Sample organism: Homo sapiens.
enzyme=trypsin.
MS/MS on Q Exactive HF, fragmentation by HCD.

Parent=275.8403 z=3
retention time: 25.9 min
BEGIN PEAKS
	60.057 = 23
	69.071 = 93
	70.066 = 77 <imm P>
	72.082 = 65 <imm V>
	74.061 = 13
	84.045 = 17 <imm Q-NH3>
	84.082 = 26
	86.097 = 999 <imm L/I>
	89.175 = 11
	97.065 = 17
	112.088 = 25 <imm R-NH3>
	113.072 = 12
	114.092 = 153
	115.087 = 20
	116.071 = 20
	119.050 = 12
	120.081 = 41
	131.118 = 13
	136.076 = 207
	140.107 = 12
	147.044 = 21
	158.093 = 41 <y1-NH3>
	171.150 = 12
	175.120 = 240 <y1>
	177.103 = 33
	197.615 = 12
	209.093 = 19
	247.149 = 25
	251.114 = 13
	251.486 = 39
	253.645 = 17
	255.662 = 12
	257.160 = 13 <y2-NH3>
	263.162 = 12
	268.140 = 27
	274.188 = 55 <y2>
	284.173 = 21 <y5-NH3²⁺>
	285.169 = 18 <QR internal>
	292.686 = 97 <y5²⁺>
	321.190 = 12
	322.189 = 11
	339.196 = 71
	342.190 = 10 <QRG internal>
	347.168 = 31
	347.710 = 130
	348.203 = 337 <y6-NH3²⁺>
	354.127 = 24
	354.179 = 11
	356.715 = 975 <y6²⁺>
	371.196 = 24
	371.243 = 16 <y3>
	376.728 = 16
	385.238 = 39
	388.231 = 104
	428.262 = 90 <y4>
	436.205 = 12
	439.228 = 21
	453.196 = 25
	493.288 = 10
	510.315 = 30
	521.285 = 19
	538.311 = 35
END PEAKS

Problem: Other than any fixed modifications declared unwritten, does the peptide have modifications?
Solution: No modifications to list.

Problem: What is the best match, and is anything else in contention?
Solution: IQRGPVR
Match confidence: probable, 90%
Other contenders: LQRGPVR [outside chance, 5%]
The sequence fits with Ile and with Leu.

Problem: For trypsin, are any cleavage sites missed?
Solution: Yes, 1: after R3.

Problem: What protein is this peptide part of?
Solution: Small ribosomal subunit protein eS17 (RPS17, P08708), residues 61 to 67; the same sequence is also encoded elsewhere (other genes: 1).

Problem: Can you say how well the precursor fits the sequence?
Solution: The deviation from the calculated m/z of 275.8400 is +1.2 ppm.